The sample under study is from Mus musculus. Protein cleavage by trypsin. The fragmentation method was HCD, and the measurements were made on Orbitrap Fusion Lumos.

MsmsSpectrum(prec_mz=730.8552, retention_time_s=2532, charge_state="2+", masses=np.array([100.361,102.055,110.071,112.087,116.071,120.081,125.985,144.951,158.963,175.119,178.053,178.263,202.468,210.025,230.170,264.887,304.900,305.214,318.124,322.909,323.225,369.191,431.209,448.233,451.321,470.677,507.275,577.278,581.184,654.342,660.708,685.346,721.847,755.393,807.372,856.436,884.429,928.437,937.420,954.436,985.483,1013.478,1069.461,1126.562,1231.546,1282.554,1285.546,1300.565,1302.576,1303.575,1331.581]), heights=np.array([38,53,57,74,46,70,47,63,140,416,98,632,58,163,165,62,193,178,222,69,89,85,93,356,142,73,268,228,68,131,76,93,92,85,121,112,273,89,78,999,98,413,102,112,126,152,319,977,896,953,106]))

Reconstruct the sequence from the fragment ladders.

The precursor at m/z 730.8552 with charge 2+ has a neutral mass of 1459.696 Da.

y fragments, read from the C-terminus, starting with one water and one proton (19.018):
y1 175.119: +156.101 = R
y3 448.233: +273.114 = a gap that could be C(+57.02) + L/I, or S + W
y4 577.278: +129.045 = E
y6 807.372: +230.094 = a gap that could be E + T, or M + V
y7 954.436: +147.064 = F
y8 1069.461: +115.025 = D
Interval from the last y ion to the full peptide (MH+): 391.24 = S with the terminal +304.21

b ions read from the N-terminal end; the starting point is a proton (1.007):
b2 507.275: +506.268 = a gap that could be A + M, or D + S, after taking off the terminal +304.21
b3 654.342: +147.067 = F
b4 755.393: +101.051 = T
b5 884.429: +129.036 = E
b6 1013.478: +129.049 = E
b7 1126.562: +113.084 = L/I
From the last b ion to the whole peptide (MH+, less water): 316.13 = a gap that could be C(+57.02) + R

Between the cleavages of b 1126.562 and y 175.119, by the precursor mass: 160.03 = C(+57.02)

With a calculated mass of 1459.694 Da, (+304.21)-SDFTEEIC(+57.02)R is the matched peptide. The steps do not tell L from I, so the letters chosen there are not shown by the ladders.

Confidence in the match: 99%
Fragment ions: y7 = 954.436; y1 = 175.119; b6 = 1013.478; y3 = 448.233; b5 = 884.429; b2 = 507.275; y4 = 577.278; y2-NH3 = 318.124; whole tag = 305.214; b3 = 654.342; y6 = 807.372; a5 = 856.436; b7 = 1126.562; y8 = 1069.461; a6 = 985.483; y3-NH3 = 431.209; prec-H2O++ = 721.847; b4 = 755.393; y7-NH3 = 937.420; Imm-R-NH3 = 112.087; Imm-F = 120.081; Imm-E = 102.055